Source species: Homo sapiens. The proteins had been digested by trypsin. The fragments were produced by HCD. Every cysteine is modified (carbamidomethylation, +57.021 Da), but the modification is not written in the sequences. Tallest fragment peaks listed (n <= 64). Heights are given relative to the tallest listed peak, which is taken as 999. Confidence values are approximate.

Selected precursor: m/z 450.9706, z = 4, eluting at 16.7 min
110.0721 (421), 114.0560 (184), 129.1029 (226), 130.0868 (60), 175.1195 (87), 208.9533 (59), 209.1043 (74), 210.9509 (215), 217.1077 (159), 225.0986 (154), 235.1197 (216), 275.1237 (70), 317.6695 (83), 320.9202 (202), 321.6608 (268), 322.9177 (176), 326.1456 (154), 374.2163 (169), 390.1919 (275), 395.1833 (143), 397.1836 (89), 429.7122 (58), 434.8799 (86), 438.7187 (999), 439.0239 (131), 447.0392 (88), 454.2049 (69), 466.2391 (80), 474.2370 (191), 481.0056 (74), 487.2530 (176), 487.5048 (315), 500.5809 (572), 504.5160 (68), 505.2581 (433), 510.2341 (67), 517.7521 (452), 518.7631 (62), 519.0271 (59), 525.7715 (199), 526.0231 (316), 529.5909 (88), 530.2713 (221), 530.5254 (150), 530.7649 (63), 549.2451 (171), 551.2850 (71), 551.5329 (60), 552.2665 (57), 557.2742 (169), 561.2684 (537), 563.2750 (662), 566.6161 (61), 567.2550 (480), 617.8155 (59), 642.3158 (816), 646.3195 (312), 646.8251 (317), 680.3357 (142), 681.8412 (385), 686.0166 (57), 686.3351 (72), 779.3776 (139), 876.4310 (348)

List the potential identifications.
[Acetyl]-ATSHAGLSSAPHHMAQR - 0.99

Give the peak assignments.
m/z 175.12: y1
m/z 374.22: y3
m/z 505.26: y4
m/z 642.32: y5
m/z 321.66: y5(2+)
m/z 779.38: y6
m/z 390.19: y6(2+)
m/z 876.43: y7
m/z 438.72: y7(2+)
m/z 474.24: y8(2+)
m/z 517.75: y9(2+)
m/z 561.27: y10(2+)
m/z 617.82: y11(2+)
m/z 646.32: y12(2+)
m/z 681.84: y13(2+)
m/z 500.58: y14(3+)
m/z 529.59: y15(3+)
m/z 563.28: y16(3+)
m/z 114.06: b1
m/z 510.23: b5
m/z 567.26: b6
m/z 680.34: b7
m/z 552.27: y10-H2O(2+)
m/z 549.25: b6-H2O
m/z 275.12: b6-H2O(2+)
m/z 209.10: internal-HA
m/z 225.10: internal-SH
m/z 235.12: internal-PH
m/z 326.15: internal-TSH
m/z 397.18: internal-TSHA
m/z 110.07: imm H
m/z 646.83: y12(2+) iso1